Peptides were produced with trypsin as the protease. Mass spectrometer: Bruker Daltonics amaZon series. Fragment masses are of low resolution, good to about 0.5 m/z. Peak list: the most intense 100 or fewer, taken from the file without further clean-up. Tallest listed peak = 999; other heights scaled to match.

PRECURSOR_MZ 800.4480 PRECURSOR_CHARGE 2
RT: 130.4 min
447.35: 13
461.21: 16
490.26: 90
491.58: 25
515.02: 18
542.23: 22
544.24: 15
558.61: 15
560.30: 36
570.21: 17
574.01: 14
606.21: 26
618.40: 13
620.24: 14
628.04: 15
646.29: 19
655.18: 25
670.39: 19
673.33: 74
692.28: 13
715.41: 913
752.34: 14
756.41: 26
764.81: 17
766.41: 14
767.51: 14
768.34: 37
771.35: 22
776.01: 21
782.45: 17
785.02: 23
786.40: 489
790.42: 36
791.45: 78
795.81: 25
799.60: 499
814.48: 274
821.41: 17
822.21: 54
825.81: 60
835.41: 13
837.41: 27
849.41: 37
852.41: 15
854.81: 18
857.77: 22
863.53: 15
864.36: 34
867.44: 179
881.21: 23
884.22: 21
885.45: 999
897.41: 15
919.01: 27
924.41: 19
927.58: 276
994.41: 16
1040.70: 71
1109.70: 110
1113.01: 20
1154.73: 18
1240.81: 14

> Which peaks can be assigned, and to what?
  715.41 y7
  814.48 y8
  927.58 y9
  1040.70 y10
  560.30 b5
  673.33 b6
  786.40 b7
  885.45 b8
  542.23 b5-18
  655.18 b6-18
  768.34 b7-18
  867.44 b8-18
  791.45 precursor-18^2+

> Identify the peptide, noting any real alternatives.
TDVDELIVPATDIAK
How sure: near certain

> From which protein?
Pyruvate/ketoisovalerate oxidoreductase, gamma subunit (dsmv_1447, S7U101), residues 105 to 119.

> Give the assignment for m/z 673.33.
The ion at m/z 673.33 is b6, corresponding to the first 6 residues (TDVDEL), charge 1+.

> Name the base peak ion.
It is b8 at m/z 885.45: the first 8 residues (TDVDELIV), charge 1+.